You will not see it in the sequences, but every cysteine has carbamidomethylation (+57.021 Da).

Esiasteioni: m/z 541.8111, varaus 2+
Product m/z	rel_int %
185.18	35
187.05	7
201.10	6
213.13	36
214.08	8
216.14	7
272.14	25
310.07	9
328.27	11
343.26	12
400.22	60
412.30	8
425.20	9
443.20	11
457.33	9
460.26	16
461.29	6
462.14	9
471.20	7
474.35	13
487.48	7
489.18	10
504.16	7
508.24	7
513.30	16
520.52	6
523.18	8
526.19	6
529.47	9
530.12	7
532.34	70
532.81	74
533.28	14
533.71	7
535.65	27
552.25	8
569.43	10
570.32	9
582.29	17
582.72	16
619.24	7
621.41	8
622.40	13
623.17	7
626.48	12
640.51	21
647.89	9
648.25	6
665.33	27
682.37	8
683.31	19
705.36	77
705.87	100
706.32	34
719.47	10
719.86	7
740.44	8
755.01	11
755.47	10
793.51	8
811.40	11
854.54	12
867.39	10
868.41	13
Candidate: EVVELLGAPR
Confidence in the match: confident, 99%
Modified residues: none; Chemical formula: C48H83N13O15; Error: -5.1 ppm; Intensity explained: 30%; Source protein: Myosin motor domain-containing protein (AB1Y20_003408, A0AB34JDH3); Position in protein: 438-447; Organism: Prymnesium parvum
Assigned peaks: y2 272.14, y3 343.26, y4 400.22, y5 513.30, y6 626.48, y7 755.47, y8 854.54, b3 328.27, b4 457.33, b6 683.31, b7 740.44, b8 811.40, b5-H2O 552.25, b6-H2O 665.33, b8-H2O 793.51, a2 201.10, precursor-H2O 2+ 532.81

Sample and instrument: The sample originates from Prymnesium parvum. The sample: strain: 12B1; material: lyophilized cell pellet; extract: tryptic peptides (urea/SDS lysate). The digestion used trypsin. Measured on Orbitrap Fusion (CID). Expect fragment mass errors of up to 0.5 m/z.